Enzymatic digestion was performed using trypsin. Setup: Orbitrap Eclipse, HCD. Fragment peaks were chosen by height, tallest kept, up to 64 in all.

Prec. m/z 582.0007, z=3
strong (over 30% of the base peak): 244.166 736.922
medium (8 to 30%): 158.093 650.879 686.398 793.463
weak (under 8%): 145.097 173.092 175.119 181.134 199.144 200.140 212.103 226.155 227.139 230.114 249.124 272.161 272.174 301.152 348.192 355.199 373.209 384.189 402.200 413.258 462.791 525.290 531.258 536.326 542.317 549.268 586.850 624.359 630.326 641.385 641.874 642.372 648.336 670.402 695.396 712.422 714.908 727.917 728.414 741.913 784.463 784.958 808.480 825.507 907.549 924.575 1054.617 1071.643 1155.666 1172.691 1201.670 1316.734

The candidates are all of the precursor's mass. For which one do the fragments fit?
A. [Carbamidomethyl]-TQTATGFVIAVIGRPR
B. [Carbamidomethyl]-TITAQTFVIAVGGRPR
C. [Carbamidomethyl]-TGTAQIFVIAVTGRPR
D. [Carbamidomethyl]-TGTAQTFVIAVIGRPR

Answer: B

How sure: 85%
Labelled peaks: 145.097 -> internal TA-CO; 158.093 -> y1-NH3; 173.092 -> internal TA; 175.119 -> y1; 212.103 -> internal QT-H2O; 230.114 -> internal QT; 244.166 -> a2; 249.124 -> internal TF; 272.161 -> b2; 272.174 -> y2; 301.152 -> internal TAQ; 348.192 -> internal TFV; 355.199 -> b3-H2O; 373.209 -> b3; 402.200 -> internal TAQT; 413.258 -> y8^2; 462.791 -> y9^2; 525.290 -> y5-NH3; 536.326 -> y10^2; 542.317 -> y5; 586.850 -> y11^2; 624.359 -> y6-NH3; 641.385 -> y6; 641.874 -> y12-H2O^2; 642.372 -> y12-NH3^2; 650.879 -> y12^2; 686.398 -> y13^2; 695.396 -> y7-NH3; 712.422 -> y7; 727.917 -> b14-H2O^2; 728.414 -> b14-H2O^2+i; 736.922 -> b14^2; 784.463 -> y15-H2O^2; 784.958 -> y15-NH3^2; 793.463 -> y15^2; 808.480 -> y8-NH3; 825.507 -> y8; 907.549 -> y9-NH3; 924.575 -> y9; 1054.617 -> y10-NH3; 1071.643 -> y10; 1155.666 -> y11-NH3; 1172.691 -> y11; 1316.734 -> b13